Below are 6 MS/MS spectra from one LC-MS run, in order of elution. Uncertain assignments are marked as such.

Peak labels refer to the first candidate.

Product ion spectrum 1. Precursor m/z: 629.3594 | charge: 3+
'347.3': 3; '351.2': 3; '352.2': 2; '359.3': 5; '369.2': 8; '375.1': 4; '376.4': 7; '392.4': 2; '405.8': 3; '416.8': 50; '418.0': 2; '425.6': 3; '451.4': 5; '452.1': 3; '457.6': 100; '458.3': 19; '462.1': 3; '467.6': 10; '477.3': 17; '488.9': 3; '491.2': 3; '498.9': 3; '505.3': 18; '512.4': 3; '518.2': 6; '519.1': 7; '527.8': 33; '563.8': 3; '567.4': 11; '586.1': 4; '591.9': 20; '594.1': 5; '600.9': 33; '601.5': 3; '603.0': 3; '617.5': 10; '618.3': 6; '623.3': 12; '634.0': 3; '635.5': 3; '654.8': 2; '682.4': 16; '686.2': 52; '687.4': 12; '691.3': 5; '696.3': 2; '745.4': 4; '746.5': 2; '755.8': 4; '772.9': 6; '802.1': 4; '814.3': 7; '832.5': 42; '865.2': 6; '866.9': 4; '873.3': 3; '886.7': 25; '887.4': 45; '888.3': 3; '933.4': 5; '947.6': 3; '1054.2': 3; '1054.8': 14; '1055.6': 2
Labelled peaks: 376.4 = y1 +K[TMT6plex], 505.3 = y2 +E, 832.5 = y5 +PTE, 416.8 = y5²⁺, 933.4 = y6 +T, 467.6 = y6²⁺, 600.9 = y9²⁺ +PGL, 686.2 = y11²⁺ +GI, 477.3 = b8²⁺, 1054.8 = b9 +T, 527.8 = b9²⁺, 617.5 = y3-NH3, 591.9 = y9-H2O²⁺, 567.4 = b10-H2O²⁺, 682.4 = b12-H2O²⁺, 1055.6 = b9+i
Likeliest peptide: [TMT6plex]-QASGIPGLTPTEEK[TMT6plex]
Match confidence: 0.90
Modifications: a TMT 6/10/11-plex tag on the N-terminus and a TMT 6/10/11-plex tag on K14; Explained intensity: 48%; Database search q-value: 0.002; Stretches of unproven order: Q1-S3, G4-I5, P6-L8, P10-E12

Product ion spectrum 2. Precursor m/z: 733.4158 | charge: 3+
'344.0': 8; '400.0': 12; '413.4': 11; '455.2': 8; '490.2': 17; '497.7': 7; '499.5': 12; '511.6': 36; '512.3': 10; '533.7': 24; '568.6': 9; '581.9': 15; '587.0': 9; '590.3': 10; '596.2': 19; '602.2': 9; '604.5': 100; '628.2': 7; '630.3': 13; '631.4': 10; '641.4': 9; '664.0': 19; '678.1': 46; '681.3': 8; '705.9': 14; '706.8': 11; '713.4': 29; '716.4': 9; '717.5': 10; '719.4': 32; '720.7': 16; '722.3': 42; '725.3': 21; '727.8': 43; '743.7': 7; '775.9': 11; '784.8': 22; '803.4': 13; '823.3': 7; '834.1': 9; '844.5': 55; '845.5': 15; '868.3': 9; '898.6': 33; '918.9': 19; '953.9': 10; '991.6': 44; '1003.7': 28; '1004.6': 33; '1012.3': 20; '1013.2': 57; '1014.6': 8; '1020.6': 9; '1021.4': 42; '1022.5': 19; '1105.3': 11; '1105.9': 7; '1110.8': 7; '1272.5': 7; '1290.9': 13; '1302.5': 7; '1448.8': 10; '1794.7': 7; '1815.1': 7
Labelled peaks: 630.3 = y5, 743.7 = y6 +L, 844.5 = y7 +T, 991.6 = y8 +F, 1448.8 = y13, 455.2 = b4²⁺, 511.6 = b5²⁺ +N, 604.5 = b7²⁺ +AN, 678.1 = b8²⁺ +F, 784.8 = b10²⁺ +TL, 898.6 = b12²⁺ +VQ, 1272.5 = y11-H2O, 1004.6 = b5-H2O, 719.4 = b9-H2O²⁺, 775.9 = b10-H2O²⁺, 1003.7 = b14-H2O²⁺, 722.3 = a2, 725.3 = y13²⁺ or y6-H2O, 727.8 = precursor-H2O³⁺, 845.5 = y7+i
Likeliest peptide: [TMT6plex]-K[TMT6plex]YGTNANFTLVQLDR
Match confidence: 0.99
Modifications: a TMT 6/10/11-plex tag on the N-terminus and a TMT 6/10/11-plex tag on K1; Explained intensity: 50%; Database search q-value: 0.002; Stretches of unproven order: K1-Y2, G3-T4, A6-N7, V11-Q12, L13-R15

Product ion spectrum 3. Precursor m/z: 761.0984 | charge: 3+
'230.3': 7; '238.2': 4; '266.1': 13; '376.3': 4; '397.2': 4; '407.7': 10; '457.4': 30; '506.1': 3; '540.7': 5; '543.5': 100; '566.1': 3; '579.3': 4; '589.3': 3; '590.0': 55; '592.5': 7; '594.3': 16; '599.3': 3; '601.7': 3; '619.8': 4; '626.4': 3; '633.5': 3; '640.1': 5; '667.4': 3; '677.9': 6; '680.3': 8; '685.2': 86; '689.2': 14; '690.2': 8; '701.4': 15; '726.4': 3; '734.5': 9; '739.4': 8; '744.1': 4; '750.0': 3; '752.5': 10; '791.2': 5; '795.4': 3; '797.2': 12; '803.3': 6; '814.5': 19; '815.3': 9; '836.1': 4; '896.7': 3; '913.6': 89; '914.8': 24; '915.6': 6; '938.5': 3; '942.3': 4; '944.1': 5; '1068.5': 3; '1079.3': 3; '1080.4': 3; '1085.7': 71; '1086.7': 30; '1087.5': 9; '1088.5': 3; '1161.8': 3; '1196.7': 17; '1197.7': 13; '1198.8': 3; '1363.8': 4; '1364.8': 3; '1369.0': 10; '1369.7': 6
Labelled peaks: 376.3 = y1 +K[TMT6plex], 592.5 = y3 +ES, 689.2 = y4 +P, 803.3 = y5 +N, 1085.7 = y8 +PGQ, 543.5 = y8²⁺, 1369.0 = y11 +PSV, 685.2 = y11²⁺, 734.5 = y12²⁺ +V, 791.2 = y13²⁺ +L, 701.4 = b4, 814.5 = b5 +L, 407.7 = b5²⁺, 913.6 = b6 +V, 1196.7 = b9 +PSV, 797.2 = b13²⁺, 590.0 = b9-H2O²⁺, 457.4 = b6²⁺ or y6-H2O²⁺, 815.3 = b5+i, 914.8 = b6+i, 1086.7 = y8+i, 1197.7 = b9+i
Likeliest peptide: [TMT6plex]-ETQLLVPSVPGQNPESK[TMT6plex]
Match confidence: 0.99
Modifications: a TMT 6/10/11-plex tag on the N-terminus and a TMT 6/10/11-plex tag on K17; Explained intensity: 76%; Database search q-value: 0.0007; Stretches of unproven order: E1-L4, P7-V9, P10-Q12, E15-S16

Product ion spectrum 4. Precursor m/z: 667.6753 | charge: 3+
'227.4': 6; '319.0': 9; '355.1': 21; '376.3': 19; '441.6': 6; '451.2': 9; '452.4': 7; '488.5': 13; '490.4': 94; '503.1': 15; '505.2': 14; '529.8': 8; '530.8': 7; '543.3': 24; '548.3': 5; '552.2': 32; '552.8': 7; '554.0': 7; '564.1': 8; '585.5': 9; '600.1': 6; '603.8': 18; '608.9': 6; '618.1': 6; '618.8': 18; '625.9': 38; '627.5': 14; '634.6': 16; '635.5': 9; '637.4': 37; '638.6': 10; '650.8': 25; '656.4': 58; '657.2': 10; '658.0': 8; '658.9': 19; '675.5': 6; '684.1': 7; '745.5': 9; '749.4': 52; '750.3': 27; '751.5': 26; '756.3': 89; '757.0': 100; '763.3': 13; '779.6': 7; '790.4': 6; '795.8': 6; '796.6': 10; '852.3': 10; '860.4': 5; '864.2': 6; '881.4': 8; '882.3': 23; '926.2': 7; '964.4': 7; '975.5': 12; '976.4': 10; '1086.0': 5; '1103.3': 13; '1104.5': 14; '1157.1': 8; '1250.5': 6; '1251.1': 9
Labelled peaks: 376.3 = y1 +K[TMT6plex], 490.4 = y2 +N, 637.4 = y3 +F, 751.5 = y4 +N, 749.4 = b4, 975.5 = b6 +PE, 488.5 = b6²⁺, 552.2 = b7²⁺ +Q, 1250.5 = b8 +F, 625.9 = b8²⁺, 756.3 = b10²⁺ +NF, 881.4 = y5-NH3, 675.5 = y9-H2O²⁺, 543.3 = b7-H2O²⁺, 638.6 = y3+i, 750.3 = b4+i
Likeliest peptide: [TMT6plex]-QEFDPEQFNFNK[TMT6plex]
Match confidence: 0.99
Modifications: a TMT 6/10/11-plex tag on the N-terminus and a TMT 6/10/11-plex tag on K12; Explained intensity: 44%; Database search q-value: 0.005; Stretches of unproven order: Q1-D4, P5-E6

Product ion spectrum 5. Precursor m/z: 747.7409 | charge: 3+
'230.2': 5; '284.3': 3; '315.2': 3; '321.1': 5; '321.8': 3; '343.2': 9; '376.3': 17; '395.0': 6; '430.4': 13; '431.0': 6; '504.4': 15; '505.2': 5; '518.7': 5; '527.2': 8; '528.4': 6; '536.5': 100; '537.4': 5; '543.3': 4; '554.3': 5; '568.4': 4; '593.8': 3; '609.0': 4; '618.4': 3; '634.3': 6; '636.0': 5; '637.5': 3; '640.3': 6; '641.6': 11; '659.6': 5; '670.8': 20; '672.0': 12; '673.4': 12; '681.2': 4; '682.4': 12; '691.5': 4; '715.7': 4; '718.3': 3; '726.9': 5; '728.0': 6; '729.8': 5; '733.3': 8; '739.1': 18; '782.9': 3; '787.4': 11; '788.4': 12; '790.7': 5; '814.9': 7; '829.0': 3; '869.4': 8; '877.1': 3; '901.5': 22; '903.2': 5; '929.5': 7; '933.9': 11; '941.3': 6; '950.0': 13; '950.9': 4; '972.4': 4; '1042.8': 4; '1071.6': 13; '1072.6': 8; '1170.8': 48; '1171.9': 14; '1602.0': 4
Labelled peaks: 376.3 = y1 +K[TMT6plex], 504.4 = y2 +Q, 641.6 = y3 +H, 788.4 = y4 +F, 430.4 = y5²⁺ +A, 1071.6 = y7 +PD, 536.5 = y7²⁺, 593.8 = y8²⁺ +D, 670.8 = y10²⁺ +PG, 950.0 = y15²⁺, 343.2 = b1 +[TMT6plex]-L, 527.2 = b3 +PS, 640.3 = b4 +L, 787.4 = b5 +F, 1170.8 = b9, 634.3 = b10²⁺ +P, 869.4 = b14²⁺, 933.9 = b15²⁺ +Q, 315.2 = a1, 901.5 = b6 or y14²⁺, 505.2 = y2+i, 1072.6 = y7+i, 1171.9 = b9+i
Likeliest peptide: [TMT6plex]-LPSLFNPGDPDAFHQK[TMT6plex]
Match confidence: 0.99
Modifications: a TMT 6/10/11-plex tag on the N-terminus and a TMT 6/10/11-plex tag on K16; Explained intensity: 62%; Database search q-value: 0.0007; Stretches of unproven order: P2-S3, P7-G8

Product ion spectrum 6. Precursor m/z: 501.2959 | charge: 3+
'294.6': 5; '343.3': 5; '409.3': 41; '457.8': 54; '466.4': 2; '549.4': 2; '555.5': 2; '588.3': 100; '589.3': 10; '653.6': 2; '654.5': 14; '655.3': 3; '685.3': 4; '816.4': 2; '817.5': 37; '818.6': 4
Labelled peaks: 685.3 = y5, 343.3 = y5²⁺, 817.5 = b5, 409.3 = b5²⁺, 818.6 = b5+i
Likeliest peptide: [TMT6plex]-FLPETIFLHR
Match confidence: 0.60

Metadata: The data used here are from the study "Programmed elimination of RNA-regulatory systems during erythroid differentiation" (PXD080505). Species listed for the study: Homo sapiens and Mus musculus. Proteins were proteolysed with trypsin. Fragmentation method: CID. The fragment scans are low resolution (about ±0.5 m/z).